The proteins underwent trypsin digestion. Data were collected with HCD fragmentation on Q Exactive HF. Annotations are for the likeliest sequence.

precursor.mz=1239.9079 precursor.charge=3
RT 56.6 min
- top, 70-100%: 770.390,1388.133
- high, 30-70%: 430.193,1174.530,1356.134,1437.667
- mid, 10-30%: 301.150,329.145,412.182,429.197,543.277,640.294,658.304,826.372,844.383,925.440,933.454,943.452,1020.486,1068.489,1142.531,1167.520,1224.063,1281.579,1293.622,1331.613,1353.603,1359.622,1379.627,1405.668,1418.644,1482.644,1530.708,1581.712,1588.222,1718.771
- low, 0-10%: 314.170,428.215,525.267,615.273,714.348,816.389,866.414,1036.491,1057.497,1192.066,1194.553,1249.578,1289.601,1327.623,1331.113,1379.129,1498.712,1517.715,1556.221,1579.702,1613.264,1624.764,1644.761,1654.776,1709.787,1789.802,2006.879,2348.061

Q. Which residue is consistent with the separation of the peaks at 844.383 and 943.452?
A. The gap comes to 99.069. The residue that fits is valine (V), residue mass 99.068.

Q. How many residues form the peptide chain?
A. It contains 34 residues.

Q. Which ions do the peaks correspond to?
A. 770.390 (y8), 933.454 (y9), 1020.486 (y10), 1167.520 (y11), 1353.603 (y12), 1482.644 (y13), 1581.712 (y14), 1718.771 (y15), 1789.802 (y16), 1068.489 (y19(2+)), 2348.061 (y21), 1174.530 (y21(2+)), 1224.063 (y22(2+)), 1281.579 (y23(2+)), 1331.113 (y24(2+)), 1359.622 (y25(2+)), 1388.133 (y26(2+)), 1437.667 (y27(2+)), 1530.708 (y28(2+)), 1588.222 (y29(2+)), 1644.761 (y30(2+)), 301.150 (b3), 430.193 (b4), 543.277 (b5), 658.304 (b6), 844.383 (b7), 943.452 (b8), 1057.497 (b10), 1289.601 (y12-CH4SO), 1418.644 (y13-CH4SO), 1517.715 (y14-CH4SO), 1654.776 (y15-CH4SO), 1036.491 (y19-CH4SO(2+)), 1142.531 (y21-CH4SO(2+)), 1192.066 (y22-CH4SO(2+)), 1249.578 (y23-CH4SO(2+)), 1327.623 (y25-CH4SO(2+)), 1356.134 (y26-CH4SO(2+)), 1379.129 (y26-H2O(2+)), 1379.627 (y26-NH3(2+)), 1405.668 (y27-CH4SO(2+)), 1498.712 (y28-CH4SO(2+)), 1556.221 (y29-CH4SO(2+)), 1579.702 (y29-NH3(2+)), 412.182 (b4-H2O), 525.267 (b5-H2O), 640.294 (b6-H2O), 826.372 (b7-H2O), 925.440 (b8-H2O), 816.389 (a7), 314.170 (internal-AEL), 329.145 (internal-QAE), 429.197 (internal-AELD), 1331.613 (y24(2+) isotope)

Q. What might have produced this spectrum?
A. TQAELDWVGGVDVPDAQFAHVEWM[+15.9949]SYPGGAQNAR (99%)

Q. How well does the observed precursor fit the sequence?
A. The m/z calculates to 1239.9057, so the error is +1.7 ppm.